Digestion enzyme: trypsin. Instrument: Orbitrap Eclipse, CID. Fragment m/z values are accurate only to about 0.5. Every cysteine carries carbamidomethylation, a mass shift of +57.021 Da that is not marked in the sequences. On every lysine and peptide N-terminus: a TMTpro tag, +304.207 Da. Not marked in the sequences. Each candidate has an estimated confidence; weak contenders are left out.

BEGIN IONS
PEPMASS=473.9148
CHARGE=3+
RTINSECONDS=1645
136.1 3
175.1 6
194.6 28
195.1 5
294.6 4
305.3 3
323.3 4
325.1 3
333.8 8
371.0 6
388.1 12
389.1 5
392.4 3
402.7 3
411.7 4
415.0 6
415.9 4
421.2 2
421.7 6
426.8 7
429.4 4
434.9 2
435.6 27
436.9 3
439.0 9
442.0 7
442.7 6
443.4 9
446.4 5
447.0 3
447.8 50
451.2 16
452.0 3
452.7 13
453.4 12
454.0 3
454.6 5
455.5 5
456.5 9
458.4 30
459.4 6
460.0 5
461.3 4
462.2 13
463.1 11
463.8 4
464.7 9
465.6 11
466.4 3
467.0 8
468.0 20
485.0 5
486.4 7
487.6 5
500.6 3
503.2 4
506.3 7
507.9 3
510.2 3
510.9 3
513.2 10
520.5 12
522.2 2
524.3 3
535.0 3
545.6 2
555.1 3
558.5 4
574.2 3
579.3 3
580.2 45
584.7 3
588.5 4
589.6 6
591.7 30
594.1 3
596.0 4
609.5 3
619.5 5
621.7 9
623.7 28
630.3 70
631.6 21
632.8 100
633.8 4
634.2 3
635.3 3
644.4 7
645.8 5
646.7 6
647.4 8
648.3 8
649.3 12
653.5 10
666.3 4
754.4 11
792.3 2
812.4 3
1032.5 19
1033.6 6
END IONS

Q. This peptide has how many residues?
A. Its length is 9 residues.

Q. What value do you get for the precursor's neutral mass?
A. 1418.723 Da, found by subtracting 1.00728 from the m/z and multiplying the difference by 3.

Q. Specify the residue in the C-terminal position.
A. Arginine (R).

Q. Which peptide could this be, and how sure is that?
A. SQAYYDGRR 99%

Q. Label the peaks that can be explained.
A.
- imm(Y), 136.1
- y1, 175.1
- y3^2, 194.6
- y3, 388.1
- y7^2, 451.2
- precursor-H2O^3, 468.0
- b2, 520.5
- b8^2, 623.7
- y5-H2O, 648.3
- y5-NH3, 649.3
- y5, 666.3
- b4, 754.4
- b6, 1032.5
- b6 M+1, 1033.6

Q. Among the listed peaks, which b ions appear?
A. b2, b4, b6 and b8.